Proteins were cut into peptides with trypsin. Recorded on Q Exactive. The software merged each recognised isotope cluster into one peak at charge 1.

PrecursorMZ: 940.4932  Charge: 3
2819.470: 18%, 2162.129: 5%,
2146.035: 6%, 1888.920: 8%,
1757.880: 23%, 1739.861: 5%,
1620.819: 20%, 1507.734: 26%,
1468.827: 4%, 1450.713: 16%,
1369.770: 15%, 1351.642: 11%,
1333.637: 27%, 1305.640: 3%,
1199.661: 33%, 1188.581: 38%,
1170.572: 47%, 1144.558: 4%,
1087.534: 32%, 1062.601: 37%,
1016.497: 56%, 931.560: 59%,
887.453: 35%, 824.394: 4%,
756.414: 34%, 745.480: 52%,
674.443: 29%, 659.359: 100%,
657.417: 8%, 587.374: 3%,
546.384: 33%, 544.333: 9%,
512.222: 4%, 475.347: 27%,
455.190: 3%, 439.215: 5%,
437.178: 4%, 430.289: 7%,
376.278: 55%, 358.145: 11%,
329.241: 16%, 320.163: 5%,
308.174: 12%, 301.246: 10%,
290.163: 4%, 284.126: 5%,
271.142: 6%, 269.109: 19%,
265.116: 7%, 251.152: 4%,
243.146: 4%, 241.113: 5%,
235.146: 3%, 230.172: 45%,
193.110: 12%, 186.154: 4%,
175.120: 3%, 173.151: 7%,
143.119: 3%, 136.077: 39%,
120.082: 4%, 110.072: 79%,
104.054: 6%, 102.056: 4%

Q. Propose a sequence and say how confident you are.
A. (tmt)-VTNDPMEATYVGIHMWAQAVK(tmt)
Estimated confidence: 99%

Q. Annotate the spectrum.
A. 376.278 (y1) | 475.347 (y2) | 546.384 (y3) | 674.443 (y4) | 745.480 (y5) | 931.560 (y6) | 1062.601 (y7) | 1199.661 (y8) | 1369.770 (y10) | 1468.827 (y11) | 329.241 (b1) | 430.289 (b2) | 544.333 (b3) | 659.359 (b4) | 756.414 (b5) | 887.453 (b6) | 1016.497 (b7) | 1087.534 (b8) | 1188.581 (b9) | 1351.642 (b10) | 1450.713 (b11) | 1507.734 (b12) | 1620.819 (b13) | 1757.880 (b14) | 1888.920 (b15) | 2146.035 (b17) | 657.417 (y4-NH3) | 1170.572 (b9-H2O) | 1333.637 (b10-H2O) | 1739.861 (b14-H2O) | 301.246 (a1) | 2819.470 (prec) | 241.113 (int HM-CO) | 251.152 (int IH) | 269.109 (int HM) | 271.142 (int AQA) | 308.174 (int GIH) | 320.163 (int YVG) | 358.145 (int PME) | 439.215 (int GIHM) | 455.190 (int HMW) | 102.056 (imm(E)) | 104.054 (imm(M)) | 110.072 (imm(H)) | 136.077 (imm(Y)) | 230.172 (tag ion)

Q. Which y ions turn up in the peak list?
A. y1, y2, y3, y4, y5, y6, y7, y8, y10 and y11.